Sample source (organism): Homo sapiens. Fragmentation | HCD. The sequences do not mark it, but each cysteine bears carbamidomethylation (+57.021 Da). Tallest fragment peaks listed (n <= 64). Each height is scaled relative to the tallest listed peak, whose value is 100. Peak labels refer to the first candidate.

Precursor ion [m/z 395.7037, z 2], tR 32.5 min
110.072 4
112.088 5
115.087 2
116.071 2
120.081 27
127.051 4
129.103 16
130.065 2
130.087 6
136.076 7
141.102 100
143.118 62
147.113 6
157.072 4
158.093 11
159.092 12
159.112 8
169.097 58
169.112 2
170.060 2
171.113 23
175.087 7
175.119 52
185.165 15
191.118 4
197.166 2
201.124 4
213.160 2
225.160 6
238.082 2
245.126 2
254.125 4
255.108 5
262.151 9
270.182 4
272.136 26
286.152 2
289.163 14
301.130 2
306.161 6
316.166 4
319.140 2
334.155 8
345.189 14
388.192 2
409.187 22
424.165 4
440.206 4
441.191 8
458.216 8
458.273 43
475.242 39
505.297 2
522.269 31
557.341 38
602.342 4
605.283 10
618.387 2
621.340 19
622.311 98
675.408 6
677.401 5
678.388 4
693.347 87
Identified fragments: y1 +R 175.119, y2 +N 289.163, y3 +W 475.242, y4 +F 622.311, y5 +A 693.347, b2 +PA 169.097, b3 +F 316.166, y1-NH3 158.093, y2-NH3 272.136, y3-NH3 458.216, y4-NH3 605.283, a2 141.102, int. WN 301.130, int. FW-CO 306.161, int. FW 334.155, immonium R-NH3 112.088, immonium F 120.081, immonium W 159.092
Matches:
1. PAFWNR: 98%
Modified residues: none
Elemental formula: C38H51N11O8
Theoretical neutral mass: 789.3922 Da
Precursor mass error: +0.8 ppm
Source protein: Intestinal-type alkaline phosphatase (ALPI, P09923)
Order taken from the database: none